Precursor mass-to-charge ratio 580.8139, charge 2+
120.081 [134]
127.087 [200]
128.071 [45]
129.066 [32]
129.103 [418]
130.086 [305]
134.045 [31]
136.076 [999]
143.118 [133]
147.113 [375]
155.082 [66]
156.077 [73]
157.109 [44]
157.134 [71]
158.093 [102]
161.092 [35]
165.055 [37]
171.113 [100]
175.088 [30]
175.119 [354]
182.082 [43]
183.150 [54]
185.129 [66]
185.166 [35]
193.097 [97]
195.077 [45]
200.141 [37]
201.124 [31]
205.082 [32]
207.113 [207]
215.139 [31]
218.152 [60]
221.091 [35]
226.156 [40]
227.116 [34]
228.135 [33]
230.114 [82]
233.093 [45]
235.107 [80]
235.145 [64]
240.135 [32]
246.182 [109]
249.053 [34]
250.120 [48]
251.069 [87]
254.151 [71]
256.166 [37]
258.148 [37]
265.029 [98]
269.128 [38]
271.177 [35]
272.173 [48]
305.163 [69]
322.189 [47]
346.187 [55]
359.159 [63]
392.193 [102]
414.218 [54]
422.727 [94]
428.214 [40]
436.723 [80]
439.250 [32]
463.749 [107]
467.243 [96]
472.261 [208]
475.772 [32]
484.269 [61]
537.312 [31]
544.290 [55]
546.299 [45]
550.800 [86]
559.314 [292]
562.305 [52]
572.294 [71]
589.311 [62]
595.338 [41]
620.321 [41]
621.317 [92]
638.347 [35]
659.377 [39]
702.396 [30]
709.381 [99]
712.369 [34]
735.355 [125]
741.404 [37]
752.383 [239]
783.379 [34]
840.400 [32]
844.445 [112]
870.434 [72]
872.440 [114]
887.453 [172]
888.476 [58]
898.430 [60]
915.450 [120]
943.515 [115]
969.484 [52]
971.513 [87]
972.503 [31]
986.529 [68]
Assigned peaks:
ion	m/z
y1	147.113
y2	246.182
b3	467.243
b4	638.347
b5	752.383
b6	915.450
y1-H2O	129.103
y1-NH3	130.086
b4-NH3	621.317
b5-NH3	735.355
b6-NH3	898.430
a3	439.250
a6	887.453
precursor-NH3++	572.294
Imm-F	120.081
Imm-Y	136.076
Sequences that fit: {"RFYK(carb)NYVK": "probable"}
Modified residues: carbamylation on K4
Calculated mass: 1159.6138 Da
Matched intensity: 37%
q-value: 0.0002
Measured neutral mass: 1159.613 Da

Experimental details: Digestion protease: trypsin.